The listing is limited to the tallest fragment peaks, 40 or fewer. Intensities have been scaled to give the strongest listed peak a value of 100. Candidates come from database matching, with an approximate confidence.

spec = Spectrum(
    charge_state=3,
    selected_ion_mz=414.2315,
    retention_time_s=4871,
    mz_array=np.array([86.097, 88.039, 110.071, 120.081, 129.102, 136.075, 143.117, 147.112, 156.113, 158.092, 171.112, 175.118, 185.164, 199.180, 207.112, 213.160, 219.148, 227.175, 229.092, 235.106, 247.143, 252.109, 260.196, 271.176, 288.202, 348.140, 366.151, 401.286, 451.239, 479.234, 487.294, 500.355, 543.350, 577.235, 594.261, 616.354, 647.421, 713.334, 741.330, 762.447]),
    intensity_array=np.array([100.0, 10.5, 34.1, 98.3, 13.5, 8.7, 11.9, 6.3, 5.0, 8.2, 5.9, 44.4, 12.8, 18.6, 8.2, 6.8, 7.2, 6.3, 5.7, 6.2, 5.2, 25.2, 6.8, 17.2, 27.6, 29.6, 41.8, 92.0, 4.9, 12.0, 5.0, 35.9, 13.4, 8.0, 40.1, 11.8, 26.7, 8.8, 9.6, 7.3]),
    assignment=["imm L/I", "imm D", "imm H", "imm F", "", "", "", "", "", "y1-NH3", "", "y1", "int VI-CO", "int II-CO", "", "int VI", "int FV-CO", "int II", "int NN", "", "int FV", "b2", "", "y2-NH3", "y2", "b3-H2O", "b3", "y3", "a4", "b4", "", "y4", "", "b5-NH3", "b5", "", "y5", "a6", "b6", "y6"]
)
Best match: HNNLDFVIIR
Confidence in the match: 99%
Modified residues: none; Precursor mass error: +0.2 ppm; Matched intensity: 88%; Bonds covered: 8 of 9; Precursor neutral mass: 1239.673 Da

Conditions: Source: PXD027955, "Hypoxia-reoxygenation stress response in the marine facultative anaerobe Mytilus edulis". Source organism: Mytilus edulis. The sample: material: digestive gland mitochondria; extract: phosphoprotein enrichment; treatment: hypoxia-reoxygenation (10 min anoxia, 15 min reoxygenation). The sample was digested using trypsin. Spectra were acquired on Q Exactive.